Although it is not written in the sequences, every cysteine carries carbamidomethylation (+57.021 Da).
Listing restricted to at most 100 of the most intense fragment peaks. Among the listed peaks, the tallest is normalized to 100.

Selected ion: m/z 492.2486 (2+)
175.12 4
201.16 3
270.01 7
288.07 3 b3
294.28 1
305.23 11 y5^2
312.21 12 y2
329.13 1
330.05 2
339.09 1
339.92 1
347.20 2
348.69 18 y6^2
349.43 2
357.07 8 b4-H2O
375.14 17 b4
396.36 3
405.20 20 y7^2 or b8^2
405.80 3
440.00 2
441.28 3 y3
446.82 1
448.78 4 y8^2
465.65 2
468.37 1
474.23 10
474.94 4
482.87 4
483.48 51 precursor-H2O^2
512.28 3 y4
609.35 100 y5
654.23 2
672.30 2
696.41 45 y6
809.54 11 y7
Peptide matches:
1. SSLSPAEHR (prob. 99%)
Modifications: none
Molecular formula: C40H66N14O15
Precursor error: -0.6 ppm
From protein: Spider silk-constituting element SpiCE-NMa4 (SpiCE-NMa4, A0A8X7BL84)
Protein's organism: Trichonephila clavipes
Precursor neutral mass: 982.483 Da

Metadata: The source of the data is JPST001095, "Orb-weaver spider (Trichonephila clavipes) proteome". Organism(s): Trichonephila clavipes. Sample details: material: dragline silk. Digested with trypsin. Measured on LTQ Orbitrap. Fragment masses are of low resolution, good to about 0.5 m/z.